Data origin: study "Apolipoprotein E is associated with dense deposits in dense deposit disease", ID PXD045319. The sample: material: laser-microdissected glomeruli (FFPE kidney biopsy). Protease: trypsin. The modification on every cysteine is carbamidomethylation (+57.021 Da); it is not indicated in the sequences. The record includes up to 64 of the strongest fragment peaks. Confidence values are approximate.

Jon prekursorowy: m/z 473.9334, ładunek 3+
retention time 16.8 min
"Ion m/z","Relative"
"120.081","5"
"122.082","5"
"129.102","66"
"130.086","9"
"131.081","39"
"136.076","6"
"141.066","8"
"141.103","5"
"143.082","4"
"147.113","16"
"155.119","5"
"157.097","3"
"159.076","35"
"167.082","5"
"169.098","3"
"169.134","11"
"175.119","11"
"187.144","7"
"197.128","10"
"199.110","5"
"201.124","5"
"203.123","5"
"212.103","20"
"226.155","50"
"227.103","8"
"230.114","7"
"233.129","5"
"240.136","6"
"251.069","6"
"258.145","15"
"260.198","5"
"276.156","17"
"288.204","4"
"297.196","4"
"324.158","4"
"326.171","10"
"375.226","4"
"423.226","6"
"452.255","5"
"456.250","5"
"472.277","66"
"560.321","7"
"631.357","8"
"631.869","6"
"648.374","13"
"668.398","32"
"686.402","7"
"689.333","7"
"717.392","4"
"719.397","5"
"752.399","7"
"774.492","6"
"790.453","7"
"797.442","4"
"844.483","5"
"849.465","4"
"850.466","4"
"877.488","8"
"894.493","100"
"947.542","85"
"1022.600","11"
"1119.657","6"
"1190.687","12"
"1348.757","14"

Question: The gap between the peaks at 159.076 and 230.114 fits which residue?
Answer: Between the peaks lies a gap of 71.038, matching alanine (A), for which the residue mass is 71.037.

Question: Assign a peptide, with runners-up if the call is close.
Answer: ASAAPKPEPVPVQ[Deamidated]K
Reliability: 99%

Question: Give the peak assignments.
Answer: y1-H2O at 129.10 | y1-NH3 at 130.09 | a2 at 131.08 | b2-H2O at 141.07 | internal-AP-CO at 141.10 | internal-AA at 143.08 | y1 at 147.11 | b2 at 159.08 | internal-AP at 169.10 | internal-PV-CO at 169.13 | internal-PV at 197.13 | internal-PE-CO at 199.11 | b3-H2O at 212.10 | internal-PK at 226.16 | internal-PE at 227.10 | b3 at 230.11 | internal-AAP at 240.14 | y2-H2O at 258.15 | y2 at 276.16 | internal-PEP at 324.16 | internal-EPV at 326.17 | y3 at 375.23 | internal-PEPV at 423.23 | y4 at 472.28 | y10++ at 560.32 | y12++ at 631.36 | internal-PKPEPV at 648.37 | y6 at 668.40 | b8 at 752.40 | y7 at 797.44 | y8 at 894.49 | y9 at 1022.60 | y10 at 1119.66 | y11 at 1190.69 | y13 at 1348.76

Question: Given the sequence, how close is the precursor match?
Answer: m/z calculated: 473.9329. Resulting error: +1.0 ppm.

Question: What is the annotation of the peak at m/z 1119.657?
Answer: m/z 1119.657, ion y10, the last 10 residues (PKPEPVPVQK), charge 1+.

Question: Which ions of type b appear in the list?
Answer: b2, b3 and b8.